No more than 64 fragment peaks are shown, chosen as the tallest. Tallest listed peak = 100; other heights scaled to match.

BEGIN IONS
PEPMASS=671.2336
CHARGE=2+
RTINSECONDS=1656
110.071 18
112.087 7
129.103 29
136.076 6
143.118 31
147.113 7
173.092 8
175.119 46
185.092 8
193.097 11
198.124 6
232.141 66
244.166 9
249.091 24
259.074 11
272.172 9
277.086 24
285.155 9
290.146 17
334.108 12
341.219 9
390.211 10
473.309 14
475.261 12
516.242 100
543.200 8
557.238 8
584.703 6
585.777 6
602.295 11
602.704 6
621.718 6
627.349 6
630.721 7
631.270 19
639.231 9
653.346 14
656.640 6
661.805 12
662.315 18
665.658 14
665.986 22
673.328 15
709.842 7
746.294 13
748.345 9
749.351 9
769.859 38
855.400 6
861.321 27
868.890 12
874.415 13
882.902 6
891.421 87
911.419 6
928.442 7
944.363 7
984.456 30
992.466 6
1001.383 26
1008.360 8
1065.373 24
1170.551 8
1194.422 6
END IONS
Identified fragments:
175.119  y1+
290.146  y2+
516.242  y4+
631.270  y5+
746.294  y6+
861.321  y7+
1008.360  y8+
1065.373  y9+
1194.422  y10+
277.086  b2+
334.108  b3+
944.363  y8-CH4SO+
1001.383  y9-CH4SO+
259.074  b2-H2O+
249.091  a2+
639.231  precursor-CH4SO++
112.087  immonium R-NH3
Candidates: {"M(ox)EGM(ox)DDDPEDR": "99%"}
Modified residues: oxidation on M1 and oxidation on M4
Chemical formula: C49H76N14O26S2
Calculated mass: 1340.4497 Da
Precursor mass error: +2.2 ppm
Matched intensity: 36%
Source protein: Tight junction protein 2 (TJP2, Q9UDY2)
Protein's organism: Homo sapiens
Order not fixed by the main ion series: P8-E9

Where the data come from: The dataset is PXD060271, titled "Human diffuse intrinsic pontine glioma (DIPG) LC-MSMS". Species of origin: Homo sapiens. Conditions of this sample: material: cells; extract: anti-Flag immunoprecipitation. Protease used: trypsin. The measurements used Q Exactive HF as the mass spectrometer and HCD for fragmentation.